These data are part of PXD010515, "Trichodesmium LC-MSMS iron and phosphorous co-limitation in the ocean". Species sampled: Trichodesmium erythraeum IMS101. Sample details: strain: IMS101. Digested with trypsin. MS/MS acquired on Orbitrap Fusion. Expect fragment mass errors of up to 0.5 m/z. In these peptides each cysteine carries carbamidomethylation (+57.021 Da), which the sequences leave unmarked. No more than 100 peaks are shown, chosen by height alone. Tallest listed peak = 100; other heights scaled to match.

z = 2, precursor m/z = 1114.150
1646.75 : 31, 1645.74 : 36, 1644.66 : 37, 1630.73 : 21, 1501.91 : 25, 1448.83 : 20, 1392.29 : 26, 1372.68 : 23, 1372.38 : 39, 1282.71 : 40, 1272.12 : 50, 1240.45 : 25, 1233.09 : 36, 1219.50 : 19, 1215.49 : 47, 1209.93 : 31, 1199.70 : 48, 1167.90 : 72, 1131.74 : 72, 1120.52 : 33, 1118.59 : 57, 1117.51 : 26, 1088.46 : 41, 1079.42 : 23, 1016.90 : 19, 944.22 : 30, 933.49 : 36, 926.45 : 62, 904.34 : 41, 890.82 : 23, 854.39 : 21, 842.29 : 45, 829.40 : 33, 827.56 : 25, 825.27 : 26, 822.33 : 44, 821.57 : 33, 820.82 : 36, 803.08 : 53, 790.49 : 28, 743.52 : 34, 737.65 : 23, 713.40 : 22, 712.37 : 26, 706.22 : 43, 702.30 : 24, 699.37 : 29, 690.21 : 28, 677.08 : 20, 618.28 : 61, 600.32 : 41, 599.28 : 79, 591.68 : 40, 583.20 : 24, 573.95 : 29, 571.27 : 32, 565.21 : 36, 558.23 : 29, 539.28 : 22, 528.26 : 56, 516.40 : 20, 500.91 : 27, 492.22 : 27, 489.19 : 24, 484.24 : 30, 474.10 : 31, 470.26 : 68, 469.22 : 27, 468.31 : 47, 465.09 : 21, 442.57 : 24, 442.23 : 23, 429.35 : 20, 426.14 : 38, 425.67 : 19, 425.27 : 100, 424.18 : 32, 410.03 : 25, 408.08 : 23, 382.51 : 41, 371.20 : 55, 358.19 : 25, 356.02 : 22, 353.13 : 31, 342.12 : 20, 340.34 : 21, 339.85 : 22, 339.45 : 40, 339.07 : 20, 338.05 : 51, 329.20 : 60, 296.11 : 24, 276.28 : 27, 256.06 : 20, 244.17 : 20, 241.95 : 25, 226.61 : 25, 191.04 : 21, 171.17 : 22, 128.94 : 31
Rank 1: SIVGLIPLFAVAIIDSETLQK, probability 0.90
Calculated mass: 2226.2875 Da; Cleavages seen: 6 of 20; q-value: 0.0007; Organism: Trichodesmium erythraeum; Observed mass: 2226.285 Da; Order taken from the database: S1-L5, P7-V11, A12-I13, I14-S16, T18-K21
Peaks accounted for:
* 442.23 = a(5)
* 470.26 = b(5)
* 489.19 = y(4)
* 583.20 = b(6)
* 618.28 = y(5)
* 933.49 = y(8)
* 1117.51 = y(10)
* 1644.66 = y(15)
* 1645.74 = y(15) 13C